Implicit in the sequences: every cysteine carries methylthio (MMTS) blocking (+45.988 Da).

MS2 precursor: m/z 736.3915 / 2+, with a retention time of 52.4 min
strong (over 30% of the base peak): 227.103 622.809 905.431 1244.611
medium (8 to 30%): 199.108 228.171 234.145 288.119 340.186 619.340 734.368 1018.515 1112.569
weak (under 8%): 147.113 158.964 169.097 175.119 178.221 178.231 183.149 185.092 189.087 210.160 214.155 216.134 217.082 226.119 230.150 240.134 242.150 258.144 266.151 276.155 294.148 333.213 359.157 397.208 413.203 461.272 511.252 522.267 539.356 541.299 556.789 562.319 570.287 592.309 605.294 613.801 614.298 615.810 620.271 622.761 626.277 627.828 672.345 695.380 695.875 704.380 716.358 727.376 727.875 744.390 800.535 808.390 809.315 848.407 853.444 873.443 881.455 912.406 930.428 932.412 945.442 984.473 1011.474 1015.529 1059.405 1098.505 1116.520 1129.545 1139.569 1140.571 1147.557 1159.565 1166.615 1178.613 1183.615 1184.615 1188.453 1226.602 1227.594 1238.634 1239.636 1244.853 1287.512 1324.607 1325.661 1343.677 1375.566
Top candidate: KVPEIGNN[+0.9840]GTQVSK, 0.99
Theoretical neutral mass: 1470.7678 Da; Share of listed intensity explained: 71%; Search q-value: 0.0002; Protein match: Proliferation marker protein Ki-67 (Mki67, E9PVX6); Protein positions: 2815-2828; Observed mass: 1470.768 Da
Peak identities:
* 147.113 = y1 +K
* 234.145 = y2 +S
* 333.213 = y3 +V
* 461.272 = y4 +Q
* 562.319 = y5 +T
* 619.340 = y6 +G
* 734.368 = y7 +N[+0.9840]
* 848.407 = y8 +N
* 905.431 = y9 +G
* 1018.515 = y10 +I
* 1147.557 = y11 +E
* 1244.611 = y12 +P
* 622.809 = y12 2+
* 1343.677 = y13 +V
* 672.345 = y13 2+
* 228.171 = b2 +KV
* 853.444 = b8
* 1139.569 = b11 +GTQ
* 570.287 = b11 2+
* 1238.634 = b12 +V
* 1325.661 = b13 +S
* 216.134 = y2-H2O
* 716.358 = y7-H2O
* 1129.545 = y11-H2O
* 1226.602 = y12-H2O
* 1227.594 = y12-NH3
* 613.801 = y12-H2O 2+
* 614.298 = y12-NH3 2+
* 210.160 = b2-H2O
* 727.875 = precursor-NH3 2+
* 199.108 = int(PE-CO)
* 227.103 = int(PE)
* 340.186 = int(PEI)
* 397.208 = int(PEIG)
* 511.252 = int(PEIGN)
* 626.277 = int(PEIGNN[+0.9840])

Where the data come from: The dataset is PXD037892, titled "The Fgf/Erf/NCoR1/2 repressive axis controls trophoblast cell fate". Derived from Mus musculus. Recorded for this sample: strain: TSGFP trophoblast stem cell line; material: trophoblast stem cells; genotype: Tbl1x-3xFlag overexpression; treatment: PD0325901; dose: 3 µM; extract: anti-FLAG co-immunoprecipitation of nuclear extract, on-bead digest; method: Orbitrap Fusion Lumos. Protease used: trypsin. Acquired with HCD fragmentation.